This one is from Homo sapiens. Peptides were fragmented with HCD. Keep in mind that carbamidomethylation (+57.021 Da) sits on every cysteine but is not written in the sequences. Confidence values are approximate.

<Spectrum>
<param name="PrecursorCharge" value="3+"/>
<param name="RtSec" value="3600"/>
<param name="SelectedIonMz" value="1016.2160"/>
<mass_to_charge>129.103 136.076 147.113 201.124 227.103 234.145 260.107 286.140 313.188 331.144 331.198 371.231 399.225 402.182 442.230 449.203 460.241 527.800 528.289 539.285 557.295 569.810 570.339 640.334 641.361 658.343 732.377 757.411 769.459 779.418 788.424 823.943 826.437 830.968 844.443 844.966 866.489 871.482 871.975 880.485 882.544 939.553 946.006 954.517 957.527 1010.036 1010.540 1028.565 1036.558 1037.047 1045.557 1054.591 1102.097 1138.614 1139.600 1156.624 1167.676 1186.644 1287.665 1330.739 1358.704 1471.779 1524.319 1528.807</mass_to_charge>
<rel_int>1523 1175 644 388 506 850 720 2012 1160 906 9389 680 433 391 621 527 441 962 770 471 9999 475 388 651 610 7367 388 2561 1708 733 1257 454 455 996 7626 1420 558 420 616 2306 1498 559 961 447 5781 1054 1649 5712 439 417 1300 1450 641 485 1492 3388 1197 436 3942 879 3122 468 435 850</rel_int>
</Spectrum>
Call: KIKDNGIIGDIYSTGLAMQALSVTPEPSK
Confidence in the match: near certain, 99%
Mods: none
Chemical formula: C134H224N34O44S
Explained intensity: 92%
Backbone bonds with an ion: 20 of 28
From protein: Cobalamin binding intrinsic factor (CBLIF, P27352)
Residues: 213-241
Organism: Homo sapiens
Neutral mass: 3045.626 Da
Stretches of unproven order: K1-I7, G9-D10, S13-T14
Matched peaks: y1 = 147.113 | y2 = 234.145 | y3 = 331.198 | y4 = 460.241 | y5 = 557.295 | y6 = 658.343 | y7 = 757.411 | y8 = 844.443 | y9 = 957.527 | y10 = 1028.565 | y11 = 1156.624 | y12 = 1287.665 | y13 = 1358.704 | y14 = 1471.779 | y15 = 1528.807 | b7 = 769.459 | b8 = 882.544 | b10 = 1054.591 | b10 2+ = 527.800 | b11 = 1167.676 | b12 = 1330.739 | b15 2+ = 788.424 | b16 2+ = 844.966 | b17 2+ = 880.485 | b18 2+ = 946.006 | b19 2+ = 1010.036 | b20 2+ = 1045.557 | b21 2+ = 1102.097 | y1-H2O = 129.103 | y3-H2O = 313.188 | y4-H2O = 442.230 | y5-H2O = 539.285 | y6-H2O = 640.334 | y8-H2O = 826.437 | y11-H2O = 1138.614 | y11-H2O 2+ = 569.810 | b15-H2O 2+ = 779.418 | b17-H2O 2+ = 871.482 | b17-NH3 2+ = 871.975 | b20-NH3 2+ = 1037.047 | precursor-NH3 3+ = 1010.540 | LS internal = 201.124 | PE internal = 227.103 | MQ internal = 260.107 | IGD internal = 286.140 | AMQ internal = 331.144 | ALSV internal = 371.231 | IIGD internal = 399.225 | AMQA internal = 402.182 | GDIY internal = 449.203 | immonium Y = 136.076